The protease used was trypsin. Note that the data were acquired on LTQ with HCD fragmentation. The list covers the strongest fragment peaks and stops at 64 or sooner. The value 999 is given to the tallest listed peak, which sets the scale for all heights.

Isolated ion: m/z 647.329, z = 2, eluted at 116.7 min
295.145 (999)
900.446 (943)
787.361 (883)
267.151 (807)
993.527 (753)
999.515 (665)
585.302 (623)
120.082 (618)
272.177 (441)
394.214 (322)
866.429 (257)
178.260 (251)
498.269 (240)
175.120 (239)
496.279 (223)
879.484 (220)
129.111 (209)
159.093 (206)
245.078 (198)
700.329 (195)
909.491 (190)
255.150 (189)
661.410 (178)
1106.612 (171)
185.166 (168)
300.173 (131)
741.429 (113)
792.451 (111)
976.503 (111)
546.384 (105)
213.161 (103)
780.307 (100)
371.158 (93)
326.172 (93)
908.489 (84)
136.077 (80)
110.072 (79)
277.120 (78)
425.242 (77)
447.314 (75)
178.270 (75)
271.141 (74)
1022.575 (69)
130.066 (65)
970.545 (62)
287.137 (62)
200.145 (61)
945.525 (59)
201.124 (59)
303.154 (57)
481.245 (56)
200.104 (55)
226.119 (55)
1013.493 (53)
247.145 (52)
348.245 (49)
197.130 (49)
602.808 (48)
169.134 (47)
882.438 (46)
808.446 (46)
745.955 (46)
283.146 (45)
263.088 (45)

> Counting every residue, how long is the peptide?
The peptide has 11 residues.

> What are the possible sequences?
FFVLSDSPPER (very high)

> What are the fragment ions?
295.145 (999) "b2+"
900.446 (943) "y8+"
787.361 (883) "y7+"
267.151 (807) "a2+"
993.527 (753) "none"
999.515 (665) "y9+"
585.302 (623) "y5+"
120.082 (618) "Imm-F"
272.177 (441) "none"
394.214 (322) "b3+"
866.429 (257) "none"
178.260 (251) "none"
498.269 (240) "y4+"
175.120 (239) "y1+"
496.279 (223) "none"
879.484 (220) "none"
129.111 (209) "none"
159.093 (206) "none"
245.078 (198) "none"
700.329 (195) "y6+"
909.491 (190) "none"
255.150 (189) "none"
661.410 (178) "none"
1106.612 (171) "none"
185.166 (168) "internal VL-CO"
300.173 (131) "none"
741.429 (113) "none"
792.451 (111) "none"
976.503 (111) "none"
546.384 (105) "none"
213.161 (103) "internal VL"
780.307 (100) "none"
371.158 (93) "none"
326.172 (93) "none"
908.489 (84) "none"
136.077 (80) "none"
110.072 (79) "none"
277.120 (78) "none"
425.242 (77) "none"
447.314 (75) "none"
178.270 (75) "none"
271.141 (74) "none"
1022.575 (69) "none"
130.066 (65) "none"
970.545 (62) "none"
287.137 (62) "y2-NH3+"
200.145 (61) "none"
945.525 (59) "none"
201.124 (59) "internal LS"
303.154 (57) "none"
481.245 (56) "y4-NH3+"
200.104 (55) "none"
226.119 (55) "none"
1013.493 (53) "none"
247.145 (52) "internal FV"
348.245 (49) "none"
197.130 (49) "none"
602.808 (48) "none"
169.134 (47) "none"
882.438 (46) "y8-H2O+"
808.446 (46) "none"
745.955 (46) "none"
283.146 (45) "none"
263.088 (45) "none"

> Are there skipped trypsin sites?
Missed sites: 0.

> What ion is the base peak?
What appears at m/z 295.145 is b2+, namely the first 2 residues (FF), charge 1+.

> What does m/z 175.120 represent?
m/z 175.120 corresponds to y1+, i.e. the last residue (R), charge 1+.